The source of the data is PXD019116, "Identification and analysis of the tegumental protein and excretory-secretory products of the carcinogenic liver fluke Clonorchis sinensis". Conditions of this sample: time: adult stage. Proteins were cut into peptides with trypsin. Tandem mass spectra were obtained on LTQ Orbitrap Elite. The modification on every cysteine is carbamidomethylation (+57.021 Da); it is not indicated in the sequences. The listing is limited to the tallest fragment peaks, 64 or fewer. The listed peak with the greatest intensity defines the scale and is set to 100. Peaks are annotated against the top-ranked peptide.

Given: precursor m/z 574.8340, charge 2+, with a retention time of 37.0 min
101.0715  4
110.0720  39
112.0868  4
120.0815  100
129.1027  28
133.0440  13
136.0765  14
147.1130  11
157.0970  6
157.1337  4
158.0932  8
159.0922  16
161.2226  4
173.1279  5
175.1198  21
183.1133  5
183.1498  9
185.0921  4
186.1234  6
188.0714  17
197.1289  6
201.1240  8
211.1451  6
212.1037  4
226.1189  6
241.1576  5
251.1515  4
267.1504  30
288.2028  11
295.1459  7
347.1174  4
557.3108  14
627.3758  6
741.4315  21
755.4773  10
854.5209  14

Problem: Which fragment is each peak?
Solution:
175.1198: y1 +R
288.2028: y2 +L
627.3758: y5 +PLE
741.4315: y7 +GG
854.5209: y8 +L
295.1459: b2 +FF
158.0932: y1-NH3
267.1504: a2
183.1498: internal PL-CO
211.1451: internal PL
212.1037: internal GGP
112.0868: immonium R-NH3
120.0815: immonium F

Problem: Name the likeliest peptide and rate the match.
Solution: FFLGGPLELR
Chance of being right: 98%
Close rivals: none in contention

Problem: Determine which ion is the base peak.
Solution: m/z 120.0815 is due to immonium F, that is, the immonium ion of phenylalanine.

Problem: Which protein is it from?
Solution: SAM50-like protein CG7639 (CLF_109526, G7YJG3, Clonorchis sinensis), residues 50 to 59.

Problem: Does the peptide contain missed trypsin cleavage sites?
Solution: No site was missed.